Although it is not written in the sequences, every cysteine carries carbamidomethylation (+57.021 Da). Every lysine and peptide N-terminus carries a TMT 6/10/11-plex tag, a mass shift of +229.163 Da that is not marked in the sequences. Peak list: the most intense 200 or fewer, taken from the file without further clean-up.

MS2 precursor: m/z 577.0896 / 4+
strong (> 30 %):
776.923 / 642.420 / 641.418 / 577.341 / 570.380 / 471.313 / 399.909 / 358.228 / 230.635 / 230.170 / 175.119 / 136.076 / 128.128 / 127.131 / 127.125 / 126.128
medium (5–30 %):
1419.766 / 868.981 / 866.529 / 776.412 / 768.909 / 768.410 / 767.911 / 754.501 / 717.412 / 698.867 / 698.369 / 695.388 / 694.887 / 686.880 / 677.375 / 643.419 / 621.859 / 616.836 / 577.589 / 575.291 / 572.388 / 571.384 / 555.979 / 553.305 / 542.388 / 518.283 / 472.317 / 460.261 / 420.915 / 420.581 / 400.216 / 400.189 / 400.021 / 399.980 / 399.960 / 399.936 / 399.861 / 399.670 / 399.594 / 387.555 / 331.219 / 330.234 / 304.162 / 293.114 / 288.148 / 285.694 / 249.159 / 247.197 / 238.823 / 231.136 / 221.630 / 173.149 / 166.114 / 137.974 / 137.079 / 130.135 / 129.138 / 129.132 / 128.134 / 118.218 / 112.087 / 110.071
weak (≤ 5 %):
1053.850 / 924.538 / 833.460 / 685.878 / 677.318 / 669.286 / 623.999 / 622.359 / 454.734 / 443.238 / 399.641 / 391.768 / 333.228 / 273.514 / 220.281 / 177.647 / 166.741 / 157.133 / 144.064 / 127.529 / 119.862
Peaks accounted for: 175.12 [y1 +R], 331.22 [y2 +R], 166.11 [y2 2+], 460.26 [y3 +E], 230.64 [y3 2+], 575.29 [y4 +D], 288.15 [y4 2+], 387.56 [y7 3+ +LKD], 420.58 [y8 3+ +V], 694.89 [y9 2+ +E], 776.41 [y10 2+ +Y], 358.23 [b1 +Q], 471.31 [b2 +L], 570.38 [b3 +V], 641.42 [b4 +A], 754.50 [b5 +I], 443.24 [y3-NH3], 221.63 [y3-H2O 2+], 621.86 [y8-NH3 2+], 685.88 [y9-H2O 2+], 767.91 [y10-NH3 2+], 330.23 [a1], 542.39 [a3], 293.11 [int(YE)], 112.09 [imm(R-NH3)], 136.08 [imm(Y)], 230.17 [intact tag], 126.13 [tag reporter], 127.13 [tag reporter], 127.13 [tag reporter], 128.13 [tag reporter], 128.13 [tag reporter], 129.13 [tag reporter], 129.14 [tag reporter], 130.14 [tag reporter], 137.08 [imm(Y) M+1], 231.14 [y3 2+ M+1], 420.92 [y8 3+ M+1], 472.32 [b2 M+1], 571.38 [b3 M+1], 572.39 [b3 M+2], 622.36 [y8-NH3 2+ M+1], 642.42 [b4 M+1], 643.42 [b4 M+2]
Best candidate: QLVAIYEVLKDDERR (0.99)
PTMs: only the fixed ones
Chemical formula: C97[13C]8H175N25[15N]2O30
Intensity explained: 67%
Protein match: DnaJ homolog subfamily C member 1 (Dnajc1, F1LVX1)
Position in protein: 115-129
Protein's organism: Rattus norvegicus
Precursor neutral mass: 2304.329 Da

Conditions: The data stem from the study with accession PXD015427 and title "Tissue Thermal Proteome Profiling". Origin (species): Rattus norvegicus. Digestion was done with trypsin. How were the spectra acquired? On Q Exactive, using HCD.